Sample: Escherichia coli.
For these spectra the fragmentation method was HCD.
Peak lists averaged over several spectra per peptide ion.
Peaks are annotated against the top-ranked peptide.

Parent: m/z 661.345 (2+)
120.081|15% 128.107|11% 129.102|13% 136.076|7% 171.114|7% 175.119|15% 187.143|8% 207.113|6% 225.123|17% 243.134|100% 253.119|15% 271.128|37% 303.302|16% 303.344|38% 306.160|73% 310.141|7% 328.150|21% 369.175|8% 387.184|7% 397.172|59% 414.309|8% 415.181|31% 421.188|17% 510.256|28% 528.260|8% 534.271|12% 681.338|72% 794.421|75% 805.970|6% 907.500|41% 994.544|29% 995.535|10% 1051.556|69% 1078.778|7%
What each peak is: 175.119 is y1, 306.160 is y2, 421.188 is y3, 534.271 is y4, 681.338 is y5, 794.421 is y6, 907.500 is y7, 994.544 is y8, 1051.556 is y9, 271.128 is b2, 328.150 is b3, 415.181 is b4, 528.260 is b5, 253.119 is b2-18, 310.141 is b3-18, 397.172 is b4-18, 510.256 is b5-18, 243.134 is a2, 387.184 is a4, 171.114 is internal LG, 120.081 is imm. F, 995.535 is y8 isotope
Top hit: [+42.0106]-DLGSLIFIDMR
Confidence: 80%
Other contenders: [+42.0106]-DLGSLLFIDMR - 20%